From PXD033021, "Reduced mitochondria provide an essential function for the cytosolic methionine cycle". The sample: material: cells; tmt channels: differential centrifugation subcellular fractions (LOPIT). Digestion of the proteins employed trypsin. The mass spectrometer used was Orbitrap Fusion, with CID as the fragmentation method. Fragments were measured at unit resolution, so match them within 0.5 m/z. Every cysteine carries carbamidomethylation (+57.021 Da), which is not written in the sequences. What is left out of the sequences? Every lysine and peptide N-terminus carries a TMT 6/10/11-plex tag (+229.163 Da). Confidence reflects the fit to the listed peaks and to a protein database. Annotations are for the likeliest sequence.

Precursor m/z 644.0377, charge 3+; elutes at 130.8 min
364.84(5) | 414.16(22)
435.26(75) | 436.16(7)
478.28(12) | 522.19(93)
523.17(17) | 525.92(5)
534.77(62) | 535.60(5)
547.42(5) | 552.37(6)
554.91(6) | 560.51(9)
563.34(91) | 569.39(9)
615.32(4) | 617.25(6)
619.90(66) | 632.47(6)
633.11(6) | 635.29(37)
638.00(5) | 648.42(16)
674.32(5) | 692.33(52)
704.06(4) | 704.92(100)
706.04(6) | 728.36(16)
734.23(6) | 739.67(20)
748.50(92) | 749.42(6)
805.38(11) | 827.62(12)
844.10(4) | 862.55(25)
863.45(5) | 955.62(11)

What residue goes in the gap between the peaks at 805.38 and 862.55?
The step is 57.17; glycine (G) has residue mass 57.02 and matches it.

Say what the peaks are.
435.26 = y3, 522.19 = y4, 635.29 = y5, 692.33 = y6, 805.38 = y7, 862.55 = y8, 552.37 = y10^2, 414.16 = b2, 615.32 = b5, 728.36 = b6, 955.62 = b8, 478.28 = b8^2, 534.77 = b9^2, 563.34 = b10^2, 619.90 = b11^2, 648.42 = b12^2, 704.92 = b13^2, 748.50 = b14^2, 617.25 = y5-H2O, 674.32 = y6-H2O, 525.92 = b9-H2O^2, 739.67 = b14-H2O^2, 436.16 = y3 isotope, 523.17 = y4 isotope, 863.45 = y8 isotope

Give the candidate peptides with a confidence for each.
1) SPSGGLVQLGLGLSPYR 0.99

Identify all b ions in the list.
b2, b5, b6, b8, b9, b10, b11, b12, b13 and b14.

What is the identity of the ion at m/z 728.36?
Ion b6 is the peak at m/z 728.36: the first 6 residues (SPSGGL), charge 1+.

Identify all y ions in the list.
y3, y4, y5, y6, y7, y8 and y10.

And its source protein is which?
F-box domain-containing protein (PAPYR_2684, A0ABQ8UNU8), residues 393 to 409.